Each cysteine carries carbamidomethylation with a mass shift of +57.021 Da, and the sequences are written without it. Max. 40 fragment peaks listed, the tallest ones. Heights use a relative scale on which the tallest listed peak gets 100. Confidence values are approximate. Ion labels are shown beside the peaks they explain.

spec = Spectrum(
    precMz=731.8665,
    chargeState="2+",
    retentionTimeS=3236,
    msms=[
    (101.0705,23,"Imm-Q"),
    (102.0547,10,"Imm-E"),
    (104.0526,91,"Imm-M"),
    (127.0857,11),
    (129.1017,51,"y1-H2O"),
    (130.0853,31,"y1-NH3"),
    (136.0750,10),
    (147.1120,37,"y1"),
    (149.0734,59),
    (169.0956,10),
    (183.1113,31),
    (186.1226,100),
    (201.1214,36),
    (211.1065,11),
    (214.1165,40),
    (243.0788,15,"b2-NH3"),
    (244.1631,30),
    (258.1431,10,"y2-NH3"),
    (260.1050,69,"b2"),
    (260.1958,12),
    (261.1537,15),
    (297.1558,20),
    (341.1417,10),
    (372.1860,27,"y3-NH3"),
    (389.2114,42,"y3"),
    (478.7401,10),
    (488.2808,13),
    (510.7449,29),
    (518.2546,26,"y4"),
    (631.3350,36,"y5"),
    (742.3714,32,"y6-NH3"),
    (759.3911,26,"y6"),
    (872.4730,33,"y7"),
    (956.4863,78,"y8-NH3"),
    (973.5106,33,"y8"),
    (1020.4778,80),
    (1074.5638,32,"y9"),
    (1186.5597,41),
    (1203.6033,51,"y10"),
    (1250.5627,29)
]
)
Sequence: MQETTLQLENQK 99%
Mass error: +3.5 ppm
Explained intensity: 56%
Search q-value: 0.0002
Protein match: ATAD3A_B (MEDL_49140, A0A8S3TS71)
Species: Mytilus edulis
Neutral mass: 1461.718 Da
Order not fixed by the main ion series: M1-Q2, N10-Q11

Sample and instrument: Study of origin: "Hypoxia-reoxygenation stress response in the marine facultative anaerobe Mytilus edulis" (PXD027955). Taxonomy: Mytilus edulis. Sample details: material: digestive gland mitochondria; extract: phosphoprotein enrichment; treatment: normoxic control. enzyme=trypsin. What were the spectra measured on? Q Exactive.